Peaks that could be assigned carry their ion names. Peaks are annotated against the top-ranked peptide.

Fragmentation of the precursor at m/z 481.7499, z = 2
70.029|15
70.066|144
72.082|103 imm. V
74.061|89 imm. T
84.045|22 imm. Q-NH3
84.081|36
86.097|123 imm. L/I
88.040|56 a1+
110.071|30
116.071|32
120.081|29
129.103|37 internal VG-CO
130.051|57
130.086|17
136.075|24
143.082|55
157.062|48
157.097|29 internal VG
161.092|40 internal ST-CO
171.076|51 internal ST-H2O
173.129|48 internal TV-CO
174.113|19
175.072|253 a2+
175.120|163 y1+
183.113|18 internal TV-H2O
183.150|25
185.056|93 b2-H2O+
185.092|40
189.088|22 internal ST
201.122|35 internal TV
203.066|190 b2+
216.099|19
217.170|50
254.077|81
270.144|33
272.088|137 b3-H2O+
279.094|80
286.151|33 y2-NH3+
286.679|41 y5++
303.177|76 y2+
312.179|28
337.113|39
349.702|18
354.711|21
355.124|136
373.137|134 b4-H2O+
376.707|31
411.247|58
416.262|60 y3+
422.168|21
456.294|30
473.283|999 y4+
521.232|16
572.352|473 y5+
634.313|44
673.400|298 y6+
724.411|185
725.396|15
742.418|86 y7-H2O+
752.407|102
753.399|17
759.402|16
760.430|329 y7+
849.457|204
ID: DSSTVGLQR, 99%
Modifications: none | Chemical formula: C38H67N13O16 | Calculated monoisotopic mass: 961.4829 Da | Mass error: +2.5 ppm | Cleavages seen: 7 of 8

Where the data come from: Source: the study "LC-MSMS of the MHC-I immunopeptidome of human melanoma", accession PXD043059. Species sampled: Homo sapiens. Digestion: none; peptides measured without protease treatment. Note that the instrument was orbitrap.